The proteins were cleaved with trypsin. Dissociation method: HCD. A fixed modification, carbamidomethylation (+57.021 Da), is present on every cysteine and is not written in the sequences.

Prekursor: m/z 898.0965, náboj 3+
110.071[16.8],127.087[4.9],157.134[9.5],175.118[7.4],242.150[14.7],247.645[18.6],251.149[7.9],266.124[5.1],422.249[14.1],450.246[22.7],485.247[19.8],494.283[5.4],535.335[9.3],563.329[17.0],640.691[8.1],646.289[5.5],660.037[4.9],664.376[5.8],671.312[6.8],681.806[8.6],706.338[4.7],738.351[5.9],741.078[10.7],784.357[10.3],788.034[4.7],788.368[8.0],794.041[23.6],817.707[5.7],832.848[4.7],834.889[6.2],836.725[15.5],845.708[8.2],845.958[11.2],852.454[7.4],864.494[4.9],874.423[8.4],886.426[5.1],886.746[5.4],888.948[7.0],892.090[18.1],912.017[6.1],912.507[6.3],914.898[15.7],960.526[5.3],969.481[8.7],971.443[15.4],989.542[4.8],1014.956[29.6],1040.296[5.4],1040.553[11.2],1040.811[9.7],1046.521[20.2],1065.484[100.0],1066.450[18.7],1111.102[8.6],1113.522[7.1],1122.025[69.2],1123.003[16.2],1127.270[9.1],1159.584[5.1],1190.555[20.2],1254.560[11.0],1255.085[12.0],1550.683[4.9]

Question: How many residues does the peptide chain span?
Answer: The peptide is 23 residues long.

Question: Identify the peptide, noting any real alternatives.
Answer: ALGAHLTSICTPEEQDFVNDRYR [0.99]

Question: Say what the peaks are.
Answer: y17^2+ at 1065.484, y18^2+ at 1122.025, y16^2+ at 1014.956, b5 at 450.246, y19^2+ at 1190.555, y7^2+ at 485.247, y3^2+ at 247.645, p-H2O^3+ at 892.090, b6 at 563.329, imm(H) at 110.071, y14^2+ at 914.898, y21^3+ at 836.725, y15^2+ at 971.443, b3 at 242.150, a5 at 422.249, y12^2+ at 784.357, a2 at 157.134, a6 at 535.335, y7 at 969.481, y22^3+ at 874.423, int HL at 251.149, y1 at 175.118, y10^2+ at 671.312, y13^2+ at 834.889, b7 at 664.376, y3 at 494.283, int GAH at 266.124, y12-NH3 at 1550.683, b9 at 864.494